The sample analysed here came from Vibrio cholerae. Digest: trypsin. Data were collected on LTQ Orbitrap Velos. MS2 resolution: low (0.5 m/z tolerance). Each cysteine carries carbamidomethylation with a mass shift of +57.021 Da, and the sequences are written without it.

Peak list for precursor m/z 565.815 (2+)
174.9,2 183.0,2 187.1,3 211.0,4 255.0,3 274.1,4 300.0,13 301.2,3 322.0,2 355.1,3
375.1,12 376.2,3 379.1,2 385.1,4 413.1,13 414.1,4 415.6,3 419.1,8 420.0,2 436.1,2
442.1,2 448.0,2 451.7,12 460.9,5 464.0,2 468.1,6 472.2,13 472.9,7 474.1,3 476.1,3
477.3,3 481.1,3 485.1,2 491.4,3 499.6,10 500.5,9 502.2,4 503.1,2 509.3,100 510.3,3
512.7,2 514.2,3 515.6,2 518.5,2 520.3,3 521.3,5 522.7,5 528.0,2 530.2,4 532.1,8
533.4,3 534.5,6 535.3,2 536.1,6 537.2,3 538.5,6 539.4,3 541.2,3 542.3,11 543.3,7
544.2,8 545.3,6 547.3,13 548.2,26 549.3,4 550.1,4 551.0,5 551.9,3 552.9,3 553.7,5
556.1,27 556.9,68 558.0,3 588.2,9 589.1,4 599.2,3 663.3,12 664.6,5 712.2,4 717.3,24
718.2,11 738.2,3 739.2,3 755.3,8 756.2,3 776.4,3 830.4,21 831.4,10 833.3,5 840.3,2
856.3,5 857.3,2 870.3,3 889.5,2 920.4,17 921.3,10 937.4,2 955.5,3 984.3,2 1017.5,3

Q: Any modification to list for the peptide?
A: No reportable modification.

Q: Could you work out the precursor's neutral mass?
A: M = (m/z − 1.00728) × 2 = 1129.615 Da.

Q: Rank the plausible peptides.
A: LPSGLMLGAGSK [0.98]

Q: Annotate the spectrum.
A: 183.0 is a2+, 211.0 is b2+, 274.1 is y3-NH3+, 355.1 is b4+, 419.1 is y5+, 420.0 is y5+ isotope, 451.7 is y10-H2O++, 468.1 is b5+, 509.3 is y11++, 514.2 is y6-H2O+, 532.1 is y6+, 556.9 is p-H2O++, 599.2 is b6+, 663.3 is y7+, 712.2 is b7+, 776.4 is y8+, 833.3 is y9+, 840.3 is b9+, 920.4 is y10+, 921.3 is y10+ isotope, 984.3 is b11+, 1017.5 is y11+

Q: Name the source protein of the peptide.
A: Flagellar basal-body rod protein FlgG (BC353_00865, A0A395U7G1), residues 62 to 73 (not unique: other genes encoding it, 1).

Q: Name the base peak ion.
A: The peak at m/z 509.3 is assigned to y11++, which represents the last 11 residues (PSGLMLGAGSK), charge 2+.